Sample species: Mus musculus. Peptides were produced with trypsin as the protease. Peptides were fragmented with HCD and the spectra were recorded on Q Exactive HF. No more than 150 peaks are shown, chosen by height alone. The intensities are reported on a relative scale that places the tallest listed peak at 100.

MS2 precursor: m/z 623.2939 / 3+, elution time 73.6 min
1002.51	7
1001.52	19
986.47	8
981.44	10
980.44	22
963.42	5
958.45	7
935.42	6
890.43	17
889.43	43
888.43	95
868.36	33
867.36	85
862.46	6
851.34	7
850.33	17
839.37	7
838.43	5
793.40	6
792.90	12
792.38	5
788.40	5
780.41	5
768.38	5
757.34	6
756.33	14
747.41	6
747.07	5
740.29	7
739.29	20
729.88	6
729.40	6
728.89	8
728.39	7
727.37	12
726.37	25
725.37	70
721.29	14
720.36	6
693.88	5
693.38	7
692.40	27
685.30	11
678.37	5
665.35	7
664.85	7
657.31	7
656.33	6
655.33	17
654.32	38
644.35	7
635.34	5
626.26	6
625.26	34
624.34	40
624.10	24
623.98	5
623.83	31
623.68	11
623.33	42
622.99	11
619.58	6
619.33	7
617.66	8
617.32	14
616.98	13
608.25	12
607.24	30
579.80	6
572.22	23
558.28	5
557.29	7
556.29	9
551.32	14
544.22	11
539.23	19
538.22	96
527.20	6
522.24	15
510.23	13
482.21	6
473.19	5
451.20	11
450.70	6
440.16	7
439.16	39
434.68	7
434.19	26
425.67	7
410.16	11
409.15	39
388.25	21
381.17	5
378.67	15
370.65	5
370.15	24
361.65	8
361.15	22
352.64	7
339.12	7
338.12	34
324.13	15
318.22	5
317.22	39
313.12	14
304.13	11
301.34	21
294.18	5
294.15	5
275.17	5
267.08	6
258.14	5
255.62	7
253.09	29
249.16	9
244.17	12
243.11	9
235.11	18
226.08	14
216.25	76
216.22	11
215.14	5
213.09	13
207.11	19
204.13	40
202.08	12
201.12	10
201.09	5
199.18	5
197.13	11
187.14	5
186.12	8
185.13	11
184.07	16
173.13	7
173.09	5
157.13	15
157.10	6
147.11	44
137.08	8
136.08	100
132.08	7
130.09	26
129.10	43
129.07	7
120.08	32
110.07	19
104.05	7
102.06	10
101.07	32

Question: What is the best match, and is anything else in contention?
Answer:
#1 DHADVSNQLYACYAIGK - 0.99

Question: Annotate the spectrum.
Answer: 101.07 immonium Q, 110.07 immonium H, 129.10 y1-18, 130.09 y1-17, 136.08 immonium Y, 137.08 immonium Y 13C, 147.11 y1, 157.13 int AI-28, 184.07 int SN-18, 185.13 int AI, 186.12 y2-18, 202.08 int SN, 204.13 y2, 207.11 int YA-28, 235.11 int YA, 243.11 int NQ, 253.09 b2, 267.08 int CY, 304.13 b6-18(2+), 317.22 y3, 318.22 y3 13C, 324.13 b3, 338.12 int YAC, 339.12 int YAC 13C, 361.15 b7-18(2+), 361.65 b7-18(2+) 13C, 370.15 b7(2+), 370.65 b7(2+) 13C, 388.25 y4, 409.15 int ACYA, 410.16 int ACYA 13C, 425.67 b8-17(2+), 434.19 b8(2+), 439.16 b4, 440.16 b4 13C, 451.20 int LYAC, 482.21 b9-17(2+), 510.23 a5, 538.22 b5, 539.23 b5 13C, 551.32 y5, 607.24 b6-18, 608.25 b6-18 13C, 625.26 b6, 626.26 b6 13C, 654.32 y6, 655.33 y6 13C, 656.33 y6 13C2, 657.31 y12-17(2+), 721.29 b7-18, 725.37 y7, 726.37 y7 13C, 739.29 b7, 740.29 b7 13C, 850.33 b8-17, 867.36 b8, 868.36 b8 13C, 888.43 y8, 889.43 y8 13C, 890.43 y8 13C2, 963.42 b9-17, 980.44 b9, 981.44 b9 13C, 1001.52 y9, 1002.51 y9 13C

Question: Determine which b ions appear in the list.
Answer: b2, b3, b4, b5, b6, b7, b8 and b9.

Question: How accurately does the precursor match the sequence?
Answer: The m/z calculates to 623.2930, so the error is +1.5 ppm.

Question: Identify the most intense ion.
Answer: The annotation at m/z 136.08 is immonium Y, which stands for the immonium ion of tyrosine.

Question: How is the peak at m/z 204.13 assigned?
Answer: At m/z 204.13 the ion is y2, which denotes the last 2 residues (GK), charge 1+.